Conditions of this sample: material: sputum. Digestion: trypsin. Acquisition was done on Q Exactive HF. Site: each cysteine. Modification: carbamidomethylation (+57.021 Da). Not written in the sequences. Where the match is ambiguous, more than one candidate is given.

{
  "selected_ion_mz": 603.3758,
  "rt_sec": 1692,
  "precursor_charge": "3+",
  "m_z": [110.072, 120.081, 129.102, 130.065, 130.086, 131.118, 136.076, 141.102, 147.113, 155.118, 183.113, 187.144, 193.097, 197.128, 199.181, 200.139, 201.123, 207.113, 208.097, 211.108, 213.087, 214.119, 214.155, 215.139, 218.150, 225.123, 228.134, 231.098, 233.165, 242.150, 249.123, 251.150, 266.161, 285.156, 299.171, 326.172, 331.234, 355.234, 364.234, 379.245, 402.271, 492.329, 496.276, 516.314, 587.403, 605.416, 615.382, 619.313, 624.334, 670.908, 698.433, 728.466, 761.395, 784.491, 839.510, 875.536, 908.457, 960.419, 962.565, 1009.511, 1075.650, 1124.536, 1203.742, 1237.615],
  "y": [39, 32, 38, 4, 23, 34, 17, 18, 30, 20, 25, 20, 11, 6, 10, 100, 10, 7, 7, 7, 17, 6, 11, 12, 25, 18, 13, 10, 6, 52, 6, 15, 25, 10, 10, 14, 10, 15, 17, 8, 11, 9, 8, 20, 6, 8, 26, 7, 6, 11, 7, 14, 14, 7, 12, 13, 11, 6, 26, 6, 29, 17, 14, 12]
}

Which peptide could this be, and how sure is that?
1. IQLLHKLSFLVNALAK (confidence 99%)

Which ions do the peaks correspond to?
- 200.139: y2-H2O
- 242.150: b2
- 110.072: immonium H
- 129.102: y1-H2O
- 120.081: immonium F
- 147.113: y1
- 1075.650: y10
- 615.382: y6
- 962.565: y9
- 266.161: int HK
- 218.150: y2
- 130.086: y1-NH3
- 516.314: y5
- 225.123: b2-NH3
- 364.234: int LLH
- 355.234: b3
- 251.150: int LH
- 728.466: y7
- 1203.742: y11
- 875.536: y8
- 839.510: y15-NH3²⁺
- 670.908: y12²⁺
- 214.155: a2
- 402.271: y4
- 285.156: int VNA
- 201.123: y2-NH3
- 299.171: int NAL
- 331.234: y3
- 492.329: int LLHK
- 379.245: int LHK
- 214.119: int VN

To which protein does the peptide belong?
BPI fold-containing family B member 1 (BPIFB1, Q8TDL5), residues 167 to 182.

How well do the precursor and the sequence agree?
With a calculated m/z of 603.3767, the error comes to -1.5 ppm.

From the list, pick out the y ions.
y1, y2, y3, y4, y5, y6, y7, y8, y9, y10, y11 and y12.